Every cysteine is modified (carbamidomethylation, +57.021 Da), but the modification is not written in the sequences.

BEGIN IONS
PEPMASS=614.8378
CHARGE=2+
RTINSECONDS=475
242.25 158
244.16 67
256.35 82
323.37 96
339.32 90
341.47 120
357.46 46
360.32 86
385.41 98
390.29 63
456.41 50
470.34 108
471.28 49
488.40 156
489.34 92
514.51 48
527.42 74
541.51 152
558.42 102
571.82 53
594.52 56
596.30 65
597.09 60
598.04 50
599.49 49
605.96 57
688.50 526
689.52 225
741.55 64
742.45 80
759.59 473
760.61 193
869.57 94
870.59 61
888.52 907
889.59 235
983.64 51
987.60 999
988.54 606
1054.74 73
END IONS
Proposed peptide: IKVEAAEQNAR, 0.99
Monoisotopic mass: 1227.6571 Da | Error: +3.2 ppm | Backbone bonds with an ion: 9 of 10 | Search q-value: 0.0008 | Order taken from the database: A6-E7
Peak annotations: 242.25 b2, 323.37 b3-H2O, 341.47 b3, 360.32 y3, 470.34 b4 or y4-H2O, 488.40 y4, 541.51 b5, 558.42 y10^2, 594.52 b6-H2O, 599.49 y5-H2O, 605.96 precursor-H2O^2, 688.50 y6, 689.52 y6 13C, 741.55 b7, 742.45 y7-NH3, 759.59 y7, 760.61 y7 13C, 869.57 b8, 888.52 y8, 889.59 y8 13C, 983.64 b9, 987.60 y9, 988.54 y9 13C, 1054.74 b10

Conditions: Derived from Bombyx mori. The sample: strain: BmN4; material: cell lysate; extract: anti-Ago3 immunoprecipitate. Protein cleavage by trypsin. The instrument was LTQ Orbitrap Velos, and the fragmentation method was CID. The fragment scans are low resolution (about ±0.5 m/z).